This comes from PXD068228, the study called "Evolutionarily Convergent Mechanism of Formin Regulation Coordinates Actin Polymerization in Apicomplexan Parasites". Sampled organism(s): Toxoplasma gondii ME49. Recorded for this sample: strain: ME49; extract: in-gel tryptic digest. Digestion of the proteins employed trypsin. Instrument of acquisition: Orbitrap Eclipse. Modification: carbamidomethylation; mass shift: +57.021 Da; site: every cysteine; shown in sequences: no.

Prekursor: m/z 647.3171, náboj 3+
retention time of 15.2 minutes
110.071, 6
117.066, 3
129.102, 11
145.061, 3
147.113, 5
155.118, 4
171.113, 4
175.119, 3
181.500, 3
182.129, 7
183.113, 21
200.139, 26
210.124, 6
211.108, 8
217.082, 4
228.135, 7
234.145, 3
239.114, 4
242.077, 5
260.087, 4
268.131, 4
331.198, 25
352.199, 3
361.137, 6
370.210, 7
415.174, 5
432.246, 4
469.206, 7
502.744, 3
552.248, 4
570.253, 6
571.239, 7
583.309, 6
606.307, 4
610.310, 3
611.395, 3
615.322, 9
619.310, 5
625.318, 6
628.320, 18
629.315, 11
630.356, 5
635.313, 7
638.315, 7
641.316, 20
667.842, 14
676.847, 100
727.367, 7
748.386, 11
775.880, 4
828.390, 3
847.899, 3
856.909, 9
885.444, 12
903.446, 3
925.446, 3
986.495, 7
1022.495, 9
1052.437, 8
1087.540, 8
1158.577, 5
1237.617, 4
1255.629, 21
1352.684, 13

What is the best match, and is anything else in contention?
QVGSDTPPATTHTSQTPSK
Chance of being right: 99%
Competing matches: none

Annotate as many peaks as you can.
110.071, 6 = imm H
117.066, 3 = internal GS-CO
129.102, 11 = y1-H2O
145.061, 3 = internal GS
147.113, 5 = y1
155.118, 4 = ?
171.113, 4 = ?
175.119, 3 = ?
181.500, 3 = ?
182.129, 7 = ?
183.113, 21 = ?
200.139, 26 = a2
210.124, 6 = b2-H2O
211.108, 8 = b2-NH3
217.082, 4 = internal DT
228.135, 7 = b2
234.145, 3 = y2
239.114, 4 = internal TH
242.077, 5 = internal GSD-H2O
260.087, 4 = internal GSD
268.131, 4 = b3-NH3
331.198, 25 = y3
352.199, 3 = ?
361.137, 6 = internal GSDT
370.210, 7 = ?
415.174, 5 = ?
432.246, 4 = y4
469.206, 7 = b5-H2O
502.744, 3 = ?
552.248, 4 = ?
570.253, 6 = b6-H2O
571.239, 7 = b6-NH3
583.309, 6 = ?
606.307, 4 = ?
610.310, 3 = ?
611.395, 3 = ?
615.322, 9 = ?
619.310, 5 = y12-H2O^2
625.318, 6 = ?
628.320, 18 = y12^2
629.315, 11 = ?
630.356, 5 = ?
635.313, 7 = ?
638.315, 7 = ?
641.316, 20 = p-H2O^3
667.842, 14 = y13-H2O^2
676.847, 100 = y13^2
727.367, 7 = y14^2
748.386, 11 = y7
775.880, 4 = y15-H2O^2
828.390, 3 = ?
847.899, 3 = y17-H2O^2
856.909, 9 = y17^2
885.444, 12 = y8
903.446, 3 = ?
925.446, 3 = ?
986.495, 7 = y9
1022.495, 9 = ?
1052.437, 8 = ?
1087.540, 8 = y10
1158.577, 5 = y11
1237.617, 4 = y12-H2O
1255.629, 21 = y12
1352.684, 13 = y13

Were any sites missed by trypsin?
No missed sites.

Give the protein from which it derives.
non-specific serine/threonine protein kinase (ROP37, A0A125YK14), residues 276 to 294.

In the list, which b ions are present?
b2.